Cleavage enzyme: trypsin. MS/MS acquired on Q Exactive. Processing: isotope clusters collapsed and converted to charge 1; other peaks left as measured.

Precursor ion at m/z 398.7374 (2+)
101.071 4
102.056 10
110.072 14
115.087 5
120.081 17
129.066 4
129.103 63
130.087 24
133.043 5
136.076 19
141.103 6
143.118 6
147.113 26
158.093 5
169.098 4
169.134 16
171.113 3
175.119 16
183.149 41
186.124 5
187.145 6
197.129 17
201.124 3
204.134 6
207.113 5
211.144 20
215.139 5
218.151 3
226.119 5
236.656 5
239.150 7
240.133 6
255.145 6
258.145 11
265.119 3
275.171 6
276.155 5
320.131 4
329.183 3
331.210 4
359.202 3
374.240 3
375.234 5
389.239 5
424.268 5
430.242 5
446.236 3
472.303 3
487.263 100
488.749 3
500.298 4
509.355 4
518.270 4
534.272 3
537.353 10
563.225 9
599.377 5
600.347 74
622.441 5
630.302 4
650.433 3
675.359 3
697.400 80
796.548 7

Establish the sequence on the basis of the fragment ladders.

At charge 2+, a precursor m/z of 398.7374 gives a neutral mass of 795.460 Da.

The y ladder begins at 19.018 (water plus a proton) and is read from the C-terminus:
y1 175.119: +156.101 = R
y3 359.202: +184.083 = a gap that fits P + S (order open)
y4 430.242: +71.040 = A
y5 487.263: +57.021 = G
y6 600.347: +113.084 = L/I
y7 697.400: +97.053 = P
Last y ion to whole peptide (MH+): 99.07 = V

Partial sequence: VPLGA{184.083}R. Leu and Ile weigh the same, so both are written L.

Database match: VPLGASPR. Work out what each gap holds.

SP weighs 184.085, for the gap of 184.083.
The whole peptide comes to 795.460 Da, against 795.460 measured.

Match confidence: 0.99
Peak annotations: internal GA-CO (101.07) | internal GA (129.07) | internal LG-CO (143.12) | y1-NH3 (158.09) | a2 (169.13) | internal LG (171.11) | y1 (175.12) | internal PL-CO (183.15) | b2 (197.13) | y4-NH3(2+) (207.11) | internal PL (211.14) | y2-NH3 (255.15) | internal LGAS (329.18) | y3 (359.20) | y4 (430.24) | y5 (487.26) | y6 (600.35) | y7 (697.40)